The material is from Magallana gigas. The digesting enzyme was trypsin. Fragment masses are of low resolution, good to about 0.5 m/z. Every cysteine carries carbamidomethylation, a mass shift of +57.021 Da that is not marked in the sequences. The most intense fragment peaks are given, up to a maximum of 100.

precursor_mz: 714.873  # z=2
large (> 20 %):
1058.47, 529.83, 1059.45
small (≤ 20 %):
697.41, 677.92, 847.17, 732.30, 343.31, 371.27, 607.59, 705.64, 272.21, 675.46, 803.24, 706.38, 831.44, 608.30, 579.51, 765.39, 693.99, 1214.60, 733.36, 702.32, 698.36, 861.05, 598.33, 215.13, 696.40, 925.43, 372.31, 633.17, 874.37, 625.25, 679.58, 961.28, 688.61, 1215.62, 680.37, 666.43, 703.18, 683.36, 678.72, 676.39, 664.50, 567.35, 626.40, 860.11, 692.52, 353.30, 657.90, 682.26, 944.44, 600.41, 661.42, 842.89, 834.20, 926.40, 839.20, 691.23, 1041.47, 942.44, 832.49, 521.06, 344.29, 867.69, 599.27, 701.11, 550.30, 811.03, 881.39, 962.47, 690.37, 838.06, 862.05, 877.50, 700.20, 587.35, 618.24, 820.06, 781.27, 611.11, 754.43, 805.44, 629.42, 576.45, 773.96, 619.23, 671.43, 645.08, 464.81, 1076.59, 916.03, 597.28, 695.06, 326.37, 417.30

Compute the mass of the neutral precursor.
A neutral mass of 1427.731 Da follows from (m/z − 1.00728) × 2.

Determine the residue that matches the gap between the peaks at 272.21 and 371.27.
A difference of 99.06 is observed; it matches valine (V), residue mass 99.07.

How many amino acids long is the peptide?
Its length is 14 residues.

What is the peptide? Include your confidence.
  TLGVPSAQGNSIER, 0.99

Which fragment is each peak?
675.46 y6; 803.24 y7 +Q; 874.37 y8 +A; 1058.47 y10 +PS; 529.83 y10++; 579.51 y11++ +V; 1214.60 y12 +G; 607.59 y12++; 215.13 b2 +TL; 272.21 b3 +G; 371.27 b4 +V; 925.43 b10; 608.30 b7-H2O; 343.31 a4; 598.33 a7; 705.64 prec-H2O++; 372.31 b4 isotope; 676.39 y6 isotope; 926.40 b10 isotope; 1059.45 y10 isotope; 1215.62 y12 isotope